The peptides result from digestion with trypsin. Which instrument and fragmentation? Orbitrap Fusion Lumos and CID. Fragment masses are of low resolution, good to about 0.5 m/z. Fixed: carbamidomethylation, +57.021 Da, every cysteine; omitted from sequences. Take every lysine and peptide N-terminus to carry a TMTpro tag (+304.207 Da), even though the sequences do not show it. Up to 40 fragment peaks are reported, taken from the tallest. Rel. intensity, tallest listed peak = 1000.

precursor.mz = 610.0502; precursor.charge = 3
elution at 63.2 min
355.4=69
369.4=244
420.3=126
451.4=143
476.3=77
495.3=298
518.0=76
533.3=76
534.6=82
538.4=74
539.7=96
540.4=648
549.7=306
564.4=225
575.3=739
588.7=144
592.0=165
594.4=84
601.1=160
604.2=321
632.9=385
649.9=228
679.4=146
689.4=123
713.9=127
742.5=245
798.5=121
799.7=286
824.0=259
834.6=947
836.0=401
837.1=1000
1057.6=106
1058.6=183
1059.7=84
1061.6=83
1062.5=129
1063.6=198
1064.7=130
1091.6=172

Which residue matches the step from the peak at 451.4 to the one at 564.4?
gap=113.0; residue=leucine or isoleucine (L/I); residue mass=113.1

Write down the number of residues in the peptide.
The peptide is 8 residues long.

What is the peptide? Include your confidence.
1. KPSLDDLK (very high, 99%)

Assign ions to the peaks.
ion	m/z
y1	451.4
y2	564.4
y3	679.4
y7	1091.6
b1++	369.4
b2	834.6
b4++	518.0
b5++	575.3
b6++	632.9
b7++	689.4
precursor-H2O+++	604.2

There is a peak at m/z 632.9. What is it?
The ion observed at m/z 632.9 is b6++. It represents the first 6 residues (KPSLDD), charge 2+.

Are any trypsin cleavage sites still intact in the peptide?
Count: 0.